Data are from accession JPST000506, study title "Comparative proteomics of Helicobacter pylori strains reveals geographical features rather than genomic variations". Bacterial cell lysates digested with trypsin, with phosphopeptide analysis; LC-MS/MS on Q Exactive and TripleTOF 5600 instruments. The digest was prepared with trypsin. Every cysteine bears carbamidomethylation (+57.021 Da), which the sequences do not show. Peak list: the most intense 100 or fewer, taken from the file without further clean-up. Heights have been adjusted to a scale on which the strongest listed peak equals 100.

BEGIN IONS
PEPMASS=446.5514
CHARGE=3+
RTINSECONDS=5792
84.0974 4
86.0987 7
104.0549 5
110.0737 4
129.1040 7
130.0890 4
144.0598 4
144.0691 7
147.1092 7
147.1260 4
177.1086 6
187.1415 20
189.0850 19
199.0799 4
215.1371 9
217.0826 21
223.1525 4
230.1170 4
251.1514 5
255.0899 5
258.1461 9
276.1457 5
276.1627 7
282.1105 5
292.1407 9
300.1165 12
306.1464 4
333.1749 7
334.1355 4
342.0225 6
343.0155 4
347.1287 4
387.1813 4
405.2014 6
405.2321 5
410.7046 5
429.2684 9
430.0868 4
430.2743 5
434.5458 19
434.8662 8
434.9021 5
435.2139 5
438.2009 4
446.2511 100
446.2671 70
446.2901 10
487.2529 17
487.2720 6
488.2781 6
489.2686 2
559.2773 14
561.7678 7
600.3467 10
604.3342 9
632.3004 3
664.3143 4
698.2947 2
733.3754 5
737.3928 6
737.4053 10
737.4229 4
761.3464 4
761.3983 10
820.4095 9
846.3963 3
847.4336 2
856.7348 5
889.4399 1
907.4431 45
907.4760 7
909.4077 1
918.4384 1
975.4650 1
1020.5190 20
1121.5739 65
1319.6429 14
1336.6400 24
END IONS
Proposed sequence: DTTLSSEAKEEK, probability 99%
PTMs: none; Formula: C54H92N14O25; Mass error: -2.6 ppm; Intensity explained: 30%; Backbone bonds with an ion: 7 of 11; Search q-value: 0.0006; Observed mass: 1336.632 Da; Order not shown by the fragments: D1-T2, A8-K9, E10-K12
Assignments: 405.20 y3 +EEK | 604.33 y5 +AK | 733.38 y6 +E | 820.41 y7 +S | 410.70 y7(2+) | 907.44 y8 +S | 1020.52 y9 +L | 1121.57 y10 +T | 217.08 b2 +DT | 129.10 y1-H2O | 130.09 y1-NH3 | 258.15 y2-H2O | 889.44 y8-H2O | 300.12 b3-H2O | 189.09 a2 | 86.10 imm. L/I